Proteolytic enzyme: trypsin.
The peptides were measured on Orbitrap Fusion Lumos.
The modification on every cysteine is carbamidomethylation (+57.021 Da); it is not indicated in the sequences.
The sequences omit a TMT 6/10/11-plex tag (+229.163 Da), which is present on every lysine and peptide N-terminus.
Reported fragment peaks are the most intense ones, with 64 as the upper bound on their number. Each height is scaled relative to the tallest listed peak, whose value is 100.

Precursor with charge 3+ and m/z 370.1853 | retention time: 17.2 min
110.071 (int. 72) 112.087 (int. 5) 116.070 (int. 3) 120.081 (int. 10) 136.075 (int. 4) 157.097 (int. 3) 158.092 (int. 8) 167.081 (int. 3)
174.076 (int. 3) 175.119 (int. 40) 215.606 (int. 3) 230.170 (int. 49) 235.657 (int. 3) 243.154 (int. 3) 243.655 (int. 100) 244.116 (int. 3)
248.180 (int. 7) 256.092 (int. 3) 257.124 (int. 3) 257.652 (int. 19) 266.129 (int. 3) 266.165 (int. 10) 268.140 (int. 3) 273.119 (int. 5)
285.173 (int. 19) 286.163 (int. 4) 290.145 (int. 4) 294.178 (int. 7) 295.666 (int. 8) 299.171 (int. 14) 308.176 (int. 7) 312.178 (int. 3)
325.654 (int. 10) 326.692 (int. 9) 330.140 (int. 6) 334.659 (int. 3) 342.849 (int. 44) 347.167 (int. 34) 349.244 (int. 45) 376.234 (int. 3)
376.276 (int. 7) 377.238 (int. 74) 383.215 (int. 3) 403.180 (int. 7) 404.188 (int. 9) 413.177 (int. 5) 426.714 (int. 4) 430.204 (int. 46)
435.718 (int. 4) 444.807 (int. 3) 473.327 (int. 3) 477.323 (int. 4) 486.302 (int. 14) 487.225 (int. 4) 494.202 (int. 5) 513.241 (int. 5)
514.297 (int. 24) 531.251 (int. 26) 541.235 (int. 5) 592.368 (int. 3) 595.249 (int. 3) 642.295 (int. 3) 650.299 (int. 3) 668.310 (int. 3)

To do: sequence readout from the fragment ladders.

At charge 3+, a precursor m/z of 370.1853 gives a neutral mass of 1107.534 Da.

y ions: C-terminus first, starting mass water plus a proton (19.018):
y1 175.119: +156.101 = R
y2 290.145: +115.026 = D
y3 347.167: +57.022 = G
y4 494.202: +147.035 = M(+15.99)
y5 595.249: +101.047 = T
Delta (MH+ - last y): 513.29 = a mass that would fit F + H, after taking off the terminal +229.16

Start at 1.007 (a proton) and follow the b series from the N-terminus:
b1 377.238: +376.231 = F with the terminal +229.16
b2 514.297: +137.059 = H

FHTM(ox)GDR, calculated mass 1107.533 Da, is the peptide that was matched.

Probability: 99%
Matched peaks: b1 at 377.238, immonium H at 110.071, intact tag at 230.170, y4-CH4SO at 430.204, a1 at 349.244, y1 at 175.119, y3 at 347.167, y5-CH4SO at 531.251, b2 at 514.297, b2²⁺ at 257.652, b3-H2O²⁺ at 299.171, a2 at 486.302, immonium F at 120.081, y1-NH3 at 158.092, b3²⁺ at 308.176, y3-NH3 at 330.140, y4 at 494.202, y2-NH3 at 273.119, immonium R-NH3 at 112.087, y2 at 290.145, y6-CH4SO at 668.310, y5 at 595.249